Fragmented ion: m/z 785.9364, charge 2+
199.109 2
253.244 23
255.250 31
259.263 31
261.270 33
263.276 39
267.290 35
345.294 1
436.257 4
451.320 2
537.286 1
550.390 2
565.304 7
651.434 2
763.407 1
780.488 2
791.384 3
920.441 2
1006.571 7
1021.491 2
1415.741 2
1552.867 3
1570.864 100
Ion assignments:
  451.320 y1 +K[+304.2071]
  550.390 y2 +V
  651.434 y3 +T
  780.488 y4 +E
  1006.571 y6 +PE
  436.257 b1 +[+304.2071]-M
  565.304 b2 +E
  791.384 b4 +PE
  920.441 b5 +E
  1021.491 b6 +T
  1570.864 precursor
Best match: [+304.2071]-MEPEETVK[+304.2071] (confidence 90%)
Calculated mass: 1569.8569 Da; Error: +0.8 ppm; Observed mass: 1569.858 Da

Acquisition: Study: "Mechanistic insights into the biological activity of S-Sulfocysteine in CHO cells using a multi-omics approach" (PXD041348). Sample species: Cricetulus griseus. Experimental condition: run type: fraction series; strain: CHO-K1 GS; material: cells; extract: tryptic peptides, high pH reversed-phase fraction; fraction: fraction 1. Digestion protease: trypsin. The measurements were made on timsTOF Pro.